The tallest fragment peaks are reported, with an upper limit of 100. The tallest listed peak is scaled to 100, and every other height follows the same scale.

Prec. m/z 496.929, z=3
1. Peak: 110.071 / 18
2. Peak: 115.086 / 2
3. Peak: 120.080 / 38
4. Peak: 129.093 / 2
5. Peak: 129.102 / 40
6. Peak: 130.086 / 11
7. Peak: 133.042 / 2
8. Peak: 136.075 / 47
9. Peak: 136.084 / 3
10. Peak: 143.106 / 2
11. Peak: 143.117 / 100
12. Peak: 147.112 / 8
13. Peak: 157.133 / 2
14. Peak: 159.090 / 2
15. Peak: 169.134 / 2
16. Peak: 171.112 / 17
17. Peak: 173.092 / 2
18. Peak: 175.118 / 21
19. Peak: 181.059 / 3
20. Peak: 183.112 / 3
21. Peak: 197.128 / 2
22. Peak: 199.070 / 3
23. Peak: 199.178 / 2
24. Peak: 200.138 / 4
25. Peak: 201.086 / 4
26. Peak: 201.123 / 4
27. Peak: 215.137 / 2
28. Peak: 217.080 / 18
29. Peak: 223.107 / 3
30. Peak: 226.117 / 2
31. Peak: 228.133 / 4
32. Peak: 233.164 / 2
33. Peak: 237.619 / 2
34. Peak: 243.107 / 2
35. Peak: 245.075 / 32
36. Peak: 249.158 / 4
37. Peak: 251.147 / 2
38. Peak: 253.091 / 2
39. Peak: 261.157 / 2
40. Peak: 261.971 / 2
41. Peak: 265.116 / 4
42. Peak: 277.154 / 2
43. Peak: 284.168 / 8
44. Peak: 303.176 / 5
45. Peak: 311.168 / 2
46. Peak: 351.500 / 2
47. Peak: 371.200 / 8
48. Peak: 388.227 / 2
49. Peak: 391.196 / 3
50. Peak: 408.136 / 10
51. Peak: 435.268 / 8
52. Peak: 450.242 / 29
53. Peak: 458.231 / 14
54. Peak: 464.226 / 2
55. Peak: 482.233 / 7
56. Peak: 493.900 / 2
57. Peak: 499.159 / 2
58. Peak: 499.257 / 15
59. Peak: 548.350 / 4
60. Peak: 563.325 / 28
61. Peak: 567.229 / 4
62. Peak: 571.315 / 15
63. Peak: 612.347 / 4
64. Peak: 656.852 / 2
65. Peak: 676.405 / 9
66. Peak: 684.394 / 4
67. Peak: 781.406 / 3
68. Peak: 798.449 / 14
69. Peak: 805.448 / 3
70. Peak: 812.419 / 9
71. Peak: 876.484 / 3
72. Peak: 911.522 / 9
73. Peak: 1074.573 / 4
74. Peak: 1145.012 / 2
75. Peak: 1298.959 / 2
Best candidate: GLDEYLNLLSSHK
ID confidence: 0.99
Not ruled out: none found
Calculated mass: 1487.7620 Da; Explained intensity: 60%; Bond coverage: 10 of 12; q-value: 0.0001; Precursor neutral mass: 1487.765 Da
Peak labels: 110.071 immonium H; 129.102 y1-H2O+; 130.086 y1-NH3+; 136.075 immonium Y; 143.117 a2+; 147.112 y1+; 171.112 b2+; 183.112 LS-H2O internal; 200.138 LN-CO internal; 201.123 LS internal; 217.080 DE-CO internal; 228.133 LN internal; 245.075 DE internal; 277.154 y5-H2O++; 284.168 y2+; 371.200 y3+; 391.196 YLN internal; 408.136 DEY internal; 458.231 y4+; 571.315 y5+; 684.394 y6+; 781.406 y7-NH3+; 798.449 y7+; 911.522 y8+; 1074.573 y9+
Looks chimeric with: KQNQLAELLFQR (3+), giving 175.118 y1+; 303.176 y2+; 450.242 y3+; 499.257 b4+; 563.325 y4+; 676.405 y5+; 805.448 y6+; 812.419 b7+; 876.484 y7+

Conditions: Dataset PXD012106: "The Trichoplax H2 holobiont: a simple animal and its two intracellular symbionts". The sample derives from Trichoplax sp. H2. Experimental condition: material: whole animals. Peptides were generated by digestion with trypsin. Data were collected with HCD fragmentation on Q Exactive.